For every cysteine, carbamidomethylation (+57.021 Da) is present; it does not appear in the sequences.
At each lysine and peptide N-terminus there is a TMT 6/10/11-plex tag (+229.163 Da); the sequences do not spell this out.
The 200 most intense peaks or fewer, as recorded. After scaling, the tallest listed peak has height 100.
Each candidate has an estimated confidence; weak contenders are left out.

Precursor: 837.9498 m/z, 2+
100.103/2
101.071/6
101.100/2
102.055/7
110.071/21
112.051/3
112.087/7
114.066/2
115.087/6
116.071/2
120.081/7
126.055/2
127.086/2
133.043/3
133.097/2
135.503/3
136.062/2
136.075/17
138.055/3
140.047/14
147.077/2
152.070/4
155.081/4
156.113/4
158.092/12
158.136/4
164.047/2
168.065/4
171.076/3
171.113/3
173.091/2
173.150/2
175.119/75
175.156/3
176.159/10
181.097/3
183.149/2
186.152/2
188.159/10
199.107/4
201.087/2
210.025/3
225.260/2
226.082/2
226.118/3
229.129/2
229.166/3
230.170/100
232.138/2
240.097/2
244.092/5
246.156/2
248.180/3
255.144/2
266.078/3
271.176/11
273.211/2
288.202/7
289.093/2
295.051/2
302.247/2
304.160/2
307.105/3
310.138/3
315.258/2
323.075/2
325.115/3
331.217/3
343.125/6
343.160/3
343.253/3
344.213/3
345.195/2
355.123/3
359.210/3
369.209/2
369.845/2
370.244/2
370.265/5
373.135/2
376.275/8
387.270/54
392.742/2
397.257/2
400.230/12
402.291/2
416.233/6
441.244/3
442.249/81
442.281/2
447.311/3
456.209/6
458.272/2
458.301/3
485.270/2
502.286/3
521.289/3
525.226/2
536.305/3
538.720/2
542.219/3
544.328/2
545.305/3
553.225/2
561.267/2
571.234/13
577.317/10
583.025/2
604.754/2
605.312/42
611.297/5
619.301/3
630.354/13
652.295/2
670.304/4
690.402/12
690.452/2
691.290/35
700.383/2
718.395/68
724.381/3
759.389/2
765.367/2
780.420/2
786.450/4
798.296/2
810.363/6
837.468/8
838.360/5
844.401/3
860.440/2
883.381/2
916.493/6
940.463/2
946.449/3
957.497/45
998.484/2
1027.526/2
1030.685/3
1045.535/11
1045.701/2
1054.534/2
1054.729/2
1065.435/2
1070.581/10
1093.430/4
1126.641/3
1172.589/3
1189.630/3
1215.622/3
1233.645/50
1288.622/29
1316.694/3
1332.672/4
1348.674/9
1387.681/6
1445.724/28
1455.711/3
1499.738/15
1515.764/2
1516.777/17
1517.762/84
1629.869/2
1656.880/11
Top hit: PDYLPTEQDVLR, almost certain
Mods: only the fixed ones
Elemental formula: C72[13C]4H120N17[15N]O24
Monoisotopic mass: 1673.8827 Da
Mass error: +1.4 ppm
Matched intensity: 57%
Cleavages seen: 10 of 11
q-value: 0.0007
From protein: Guanine nucleotide-binding protein subunit alpha (NEMVEDRAFT_v1g242737, A7S470)
Precursor neutral mass: 1673.885 Da
Fragment annotation:
y1+	175.119
y2+	288.202
y3+	387.270
y5+	630.354
y7+	860.440
y8+	957.497
y9+	1070.581
y10+	1233.645
y11+	1348.674
b2+	442.249
b3+	605.312
b4+	718.395
b6+	916.493
b7+	1045.535
b9+	1288.622
b10+	1387.681
y1-NH3+	158.092
y2-NH3+	271.176
y3-NH3+	370.244
y4-NH3+	485.270
y8-NH3+	940.463
y10-H2O+	1215.622
b4-H2O+	700.383
b7-H2O+	1027.526
a3+	577.317
a4+	690.402
int PT-CO	171.113
int PT-H2O	181.097
int PT	199.107
int QD	244.092
int QDV	343.160
int EQD-H2O	355.123
int EQD	373.135
int PTEQ	456.209
int PTEQD	571.234
int PTEQDV	670.304
immonium Q	101.071
immonium E	102.055
immonium R-NH3	112.087
immonium Y	136.075
intact tag	230.170

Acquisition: The sample originates from Nematostella vectensis. Experimental condition: material: decellularized mesoglea (extracellular matrix). The proteins underwent trypsin digestion. Instrument for these spectra: Q Exactive.